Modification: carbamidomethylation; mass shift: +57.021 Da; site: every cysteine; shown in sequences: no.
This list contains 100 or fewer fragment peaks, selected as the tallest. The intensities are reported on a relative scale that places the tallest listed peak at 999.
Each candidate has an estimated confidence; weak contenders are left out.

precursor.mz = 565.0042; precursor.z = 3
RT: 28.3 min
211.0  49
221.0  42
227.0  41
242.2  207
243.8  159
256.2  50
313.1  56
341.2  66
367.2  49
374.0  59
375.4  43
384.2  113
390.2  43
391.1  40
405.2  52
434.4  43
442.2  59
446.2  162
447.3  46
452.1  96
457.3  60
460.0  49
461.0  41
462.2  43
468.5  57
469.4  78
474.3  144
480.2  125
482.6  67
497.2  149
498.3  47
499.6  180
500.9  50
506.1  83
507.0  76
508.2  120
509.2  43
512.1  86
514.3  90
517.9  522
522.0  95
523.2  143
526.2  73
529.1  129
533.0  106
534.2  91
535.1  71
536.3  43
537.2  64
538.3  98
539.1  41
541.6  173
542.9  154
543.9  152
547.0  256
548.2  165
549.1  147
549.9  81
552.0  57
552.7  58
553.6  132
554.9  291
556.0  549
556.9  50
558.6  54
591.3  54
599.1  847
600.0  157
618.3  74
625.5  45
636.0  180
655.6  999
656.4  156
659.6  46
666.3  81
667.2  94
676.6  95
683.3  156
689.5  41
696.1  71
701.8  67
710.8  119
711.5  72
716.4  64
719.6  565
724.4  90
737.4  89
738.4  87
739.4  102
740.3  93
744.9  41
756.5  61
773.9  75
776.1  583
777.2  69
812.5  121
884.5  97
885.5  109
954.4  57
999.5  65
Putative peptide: AALQLAQGGHKTAVVTK (near certain, 99%)
Mods: none
Chemical formula: C74H129N23O22
Precursor error: +13.3 ppm
Bonds covered: 10 of 16
Explained peaks: 256.2 b3; 367.2 b4-NH3; 384.2 b4; 442.2 y8^2; 446.2 y4; 447.3 y4 isotope; 474.3 b10^2; 480.2 y14^3 or b5-NH3; 497.2 b5; 498.3 b5 isotope; 499.6 y10^2; 517.9 y15^3; 538.3 b11^2; 541.6 y16^3; 599.1 y12^2; 618.3 y6; 655.6 y13^2; 719.6 y14^2; 776.1 y15^2

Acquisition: Sample details: organism: Azotobacter chroococcum; strain: NCIMB 8003; material: cells. Proteolysis: trypsin. The measurements used Orbitrap Fusion as the mass spectrometer and CID for fragmentation. Expect fragment mass errors of up to 0.5 m/z.